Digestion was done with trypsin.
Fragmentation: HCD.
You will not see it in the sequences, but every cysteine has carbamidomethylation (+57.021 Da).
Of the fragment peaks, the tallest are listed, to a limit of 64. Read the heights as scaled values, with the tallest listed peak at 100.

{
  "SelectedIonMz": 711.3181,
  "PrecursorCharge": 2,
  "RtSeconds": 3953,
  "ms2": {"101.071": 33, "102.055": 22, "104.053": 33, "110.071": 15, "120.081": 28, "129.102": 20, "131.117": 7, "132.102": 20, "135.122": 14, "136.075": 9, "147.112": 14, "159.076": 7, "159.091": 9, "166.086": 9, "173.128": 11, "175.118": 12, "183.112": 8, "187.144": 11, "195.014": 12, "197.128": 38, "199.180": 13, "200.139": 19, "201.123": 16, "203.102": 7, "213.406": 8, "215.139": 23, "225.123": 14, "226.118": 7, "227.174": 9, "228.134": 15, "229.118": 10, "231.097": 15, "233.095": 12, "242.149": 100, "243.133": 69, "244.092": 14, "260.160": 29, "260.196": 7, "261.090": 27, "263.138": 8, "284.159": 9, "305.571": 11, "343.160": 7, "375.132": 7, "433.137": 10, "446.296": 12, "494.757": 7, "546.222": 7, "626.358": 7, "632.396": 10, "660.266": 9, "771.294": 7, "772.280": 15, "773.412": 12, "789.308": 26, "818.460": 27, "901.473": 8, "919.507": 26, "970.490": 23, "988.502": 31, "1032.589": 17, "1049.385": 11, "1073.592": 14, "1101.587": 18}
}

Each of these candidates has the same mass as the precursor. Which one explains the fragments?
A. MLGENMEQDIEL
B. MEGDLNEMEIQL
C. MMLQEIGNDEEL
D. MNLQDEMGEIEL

Answer: B, MEGDLNEMEIQL. b and y ions with a match: 1 for A, 8 for B, 1 for C and 1 for D.

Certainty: 0.99
Labelled peaks: {"Q immonium": 101.071, "E immonium": 102.055, "M immonium": 104.053, "y1": 132.102, "a2": 233.095, "y2-H2O": 242.149, "y2-NH3": 243.133, "y2": 260.160, "b2": 261.090, "int. DLN": 343.160, "int. NEM": 375.132, "b4": 433.137, "b5": 546.222, "b6": 660.266, "b7-H2O": 771.294, "b7-NH3": 772.280, "b7": 789.308, "b9": 1049.385}